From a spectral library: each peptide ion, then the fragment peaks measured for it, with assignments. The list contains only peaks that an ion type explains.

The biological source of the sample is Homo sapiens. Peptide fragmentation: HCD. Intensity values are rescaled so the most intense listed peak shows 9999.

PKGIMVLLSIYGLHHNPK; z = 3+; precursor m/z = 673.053
[
129.103   9999 (y1-H2O)
965.499   7524 (y8)
1165.620   5961 (y10)
226.156   4689 (b2)
896.502   4526 (y16++)
802.432   4025 (y7)
244.166   3349 (y2)
632.324   3337 (y5)
302.153   2842 (int(GIM))
185.165   2839 (int(VL-CO))
495.268   2812 (y4)
739.453   2688 (b7)
358.209   2597 (y3)
626.371   2522 (b6)
1078.582   2231 (y9)
401.224   2148 (int(GIMV))
136.076   2120 (immonium Y)
1278.698   1961 (y11)
252.108   1876 (int(HN))
583.311   1820 (y10++)
316.667   1699 (y5++)
745.930   1459 (y13++)
811.447   1081 (y14++)
213.159   1069 (int(VL))
696.398   1022 (y12++)
640.702   1013 (y17+++)
483.249   997 (y8++)
639.850   826 (y11++)
]
Posterior probability: 0.99

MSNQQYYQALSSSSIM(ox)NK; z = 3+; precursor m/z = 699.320
[
869.404   9999 (y8)
136.076   8529 (immonium Y)
752.304   5146 (b6)
782.372   4594 (y7)
805.407   4204 (y8-CH4SO)
695.340   4089 (y6)
982.484   3091 (y9)
589.240   2785 (b5)
1053.530   2639 (y10)
608.307   2417 (y5)
1114.466   2250 (b9)
292.130   2242 (int(QY))
408.194   2053 (y3)
735.283   1737 (b6-NH3)
915.372   1549 (b7)
1097.446   1548 (b9-NH3)
631.341   1533 (y6-CH4SO)
261.156   1420 (y2)
718.374   1372 (y7-CH4SO)
851.391   1295 (y8-H2O)
521.275   1248 (y4)
918.490   1186 (y9-CH4SO)
898.350   1161 (b7-NH3)
455.196   1144 (int(QYY))
344.194   608 (y3-CH4SO)
371.168   590 (int(NQQ))
461.181   565 (b4)
1043.428   507 (b8)
129.103   505 (y1-H2O)
]
Posterior probability: 0.99

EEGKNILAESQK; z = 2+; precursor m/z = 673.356
[
664.350   9999 (prec-H2O++)
902.498   4575 (y8)
675.371   4267 (y6)
129.103   3818 (y1-H2O)
562.287   3632 (y5)
362.206   3208 (y3)
186.125   2873 (int(GK))
544.312   2252 (y10++)
788.453   2203 (y7)
491.248   1694 (y4)
147.114   1296 (y1)
540.242   1084 (b5-H2O)
1087.618   1074 (y10)
231.099   924 (a2)
426.200   917 (b4-H2O)
258.146   838 (y2-NH3)
241.084   771 (b2-H2O)
653.329   765 (b6-H2O)
766.417   743 (b7-H2O)
257.161   589 (y2-H2O)
671.340   587 (b6)
275.172   576 (y2)
130.087   531 (y1-NH3)
558.254   512 (b5)
216.099   485 (int(SQ))
966.495   443 (b9-H2O)
855.453   395 (b8)
1053.532   381 (b10-H2O)
]
Posterior probability: 0.99

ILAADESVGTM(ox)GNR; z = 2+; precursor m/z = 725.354
[
199.180   9999 (a2)
227.175   8959 (b2)
651.285   5717 (y6)
1223.528   4126 (y12)
298.211   4101 (b3)
1159.532   3715 (y12-CH4SO)
837.385   3674 (y8)
1081.455   3271 (y10)
1152.494   2932 (y11)
587.287   2522 (y6-CH4SO)
1017.459   2236 (y10-CH4SO)
1088.491   2110 (y11-CH4SO)
773.390   2009 (y8-CH4SO)
966.427   1938 (y9)
750.354   1831 (y7)
902.427   1483 (y9-CH4SO)
245.076   1200 (int(DE))
686.356   1141 (y7-CH4SO)
258.108   1131 (int(AAD))
185.128   1064 (int(LA))
256.164   944 (int(LAA))
594.263   930 (y5)
143.081   913 (int(AA))
346.182   902 (y3)
371.190   867 (int(LAAD))
175.118   607 (y1)
493.215   605 (y4)
316.113   586 (int(ADE))
387.149   502 (int(AADE))
]
Posterior probability: 0.99